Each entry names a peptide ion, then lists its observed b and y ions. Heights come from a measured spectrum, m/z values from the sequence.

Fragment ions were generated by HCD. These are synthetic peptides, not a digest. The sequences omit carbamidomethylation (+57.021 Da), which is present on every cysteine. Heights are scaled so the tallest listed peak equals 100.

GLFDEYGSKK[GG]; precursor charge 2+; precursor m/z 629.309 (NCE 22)
[
* 171.113 : 20 <b2+>
* 261.156 : 26 <y1+>
* 318.181 : 16 <b3+>
* 389.251 : 9 <y2+>
* 433.208 : 11 <b4+>
* 476.283 : 10 <y3+>
* 533.304 : 84 <y4+>
* 544.256 : 100 <y8++>
* 562.251 : 27 <b5+>
* 600.798 : 32 <y9++>
* 696.367 : 73 <y5+>
* 725.314 : 24 <b6+>
* 825.410 : 38 <y6+>
* 869.368 : 5 <b8+>
* 940.437 : 69 <y7+>
* 997.463 : 9 <b9+>
* 1087.505 : 30 <y8+>
]

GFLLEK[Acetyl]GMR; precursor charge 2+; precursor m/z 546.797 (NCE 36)
[
* 175.119 : 24 <y1+>
* 205.097 : 41 <b2+>
* 267.147 : 1 <y4++>
* 306.159 : 4 <y2+>
* 318.181 : 26 <b3+>
* 363.181 : 21 <y3+>
* 388.210 : 4 <y6++>
* 533.286 : 42 <y4+>
* 662.329 : 88 <y5+>
* 775.413 : 100 <y6+>
* 888.497 : 43 <y7+>
]

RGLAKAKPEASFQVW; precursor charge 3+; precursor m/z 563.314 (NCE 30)
[
* 205.097 : 59 <y1+>
* 304.166 : 18 <y2+>
* 363.243 : 2 <b7++>
* 398.251 : 2 <b4+>
* 476.290 : 2 <b9++>
* 511.809 : 6 <b10++>
* 526.346 : 3 <b5+>
* 555.325 : 14 <b11++>
* 597.383 : 3 <b6+>
* 628.859 : 28 <b12++>
* 692.888 : 100 <b13++>
* 725.478 : 5 <b7+>
* 742.423 : 57 <b14++>
* 1022.611 : 2 <b10+>
]

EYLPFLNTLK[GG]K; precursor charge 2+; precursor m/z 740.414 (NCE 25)
[
* 147.113 : 3 <y1+>
* 293.113 : 51 <b2+>
* 389.251 : 3 <y2+>
* 406.197 : 15 <b3+>
* 502.335 : 2 <y3+>
* 537.819 : 96 <y8++>
* 594.361 : 32 <y9++>
* 603.382 : 4 <y4+>
* 650.318 : 1 <b5+>
* 717.425 : 12 <y5+>
* 763.403 : 2 <b6+>
* 830.509 : 8 <y6+>
* 977.578 : 7 <y7+>
* 1074.631 : 100 <y8+>
* 1187.715 : 5 <y9+>
* 1333.715 : 2 <b10+>
]

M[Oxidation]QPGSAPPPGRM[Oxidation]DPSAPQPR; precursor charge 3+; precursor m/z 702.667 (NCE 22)
[
* 276.101 : 52 <b2+>
* 517.208 : 2 <b5+>
* 588.245 : 10 <b6+>
* 677.798 : 4 <b13++>
* 685.297 : 1 <b7+>
* 711.351 : 2 <y13++>
* 752.405 : 6 <y7+>
* 759.878 : 35 <y14++>
* 795.396 : 7 <y15++>
* 838.912 : 3 <y16++>
* 867.432 : 3 <y8+>
* 915.949 : 100 <y18++>
]

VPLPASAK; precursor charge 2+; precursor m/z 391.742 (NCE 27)
[
* 147.113 : 3 <y1+>
* 197.128 : 15 <b2+>
* 237.140 : 6 <y5++>
* 293.682 : 3 <y6++>
* 305.182 : 3 <y3+>
* 310.213 : 4 <b3+>
* 342.208 : 99 <y7++>
* 376.219 : 2 <y4+>
* 473.272 : 100 <y5+>
* 586.356 : 29 <y6+>
* 683.409 : 43 <y7+>
]